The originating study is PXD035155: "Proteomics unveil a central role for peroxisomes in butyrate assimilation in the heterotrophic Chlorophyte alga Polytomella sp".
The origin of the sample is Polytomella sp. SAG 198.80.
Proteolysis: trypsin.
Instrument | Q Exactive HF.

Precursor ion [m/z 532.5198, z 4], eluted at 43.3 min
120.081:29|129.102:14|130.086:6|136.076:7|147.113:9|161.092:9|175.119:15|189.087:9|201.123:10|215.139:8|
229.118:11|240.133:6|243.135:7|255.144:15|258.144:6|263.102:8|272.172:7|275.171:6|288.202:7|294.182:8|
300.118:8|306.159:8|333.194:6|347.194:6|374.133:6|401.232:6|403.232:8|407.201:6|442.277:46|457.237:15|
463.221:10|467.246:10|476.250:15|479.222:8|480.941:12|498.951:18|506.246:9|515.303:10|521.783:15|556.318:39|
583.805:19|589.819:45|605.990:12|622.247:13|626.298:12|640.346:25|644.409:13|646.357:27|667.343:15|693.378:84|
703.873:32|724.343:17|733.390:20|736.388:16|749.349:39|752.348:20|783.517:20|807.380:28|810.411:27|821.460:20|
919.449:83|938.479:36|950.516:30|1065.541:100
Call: MEFDVVDILDEKHNPGIR
Certainty: 99%
Other candidates: none found
Modified residues: none; Molecular formula: C93H147N25O30S; Mass error: +1.6 ppm; Share of listed intensity explained: 43%; Bond coverage: 11 of 17; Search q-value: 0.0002; Measured neutral mass: 2126.050 Da
Identified fragments: imm F at 120.081; y1 at 175.119; internal DI-CO at 201.123; internal DI at 229.118; internal EK-H2O at 240.133; internal EK at 258.144; internal FD at 263.102; y2 at 288.202; y6²⁺ at 347.194; y4 at 442.277; y8-NH3²⁺ at 467.246; y5 at 556.318; y10²⁺ at 589.819; b5 at 622.247; y11²⁺ at 646.357; y6 at 693.378; y12²⁺ at 703.873; y8 at 950.516; y9 at 1065.541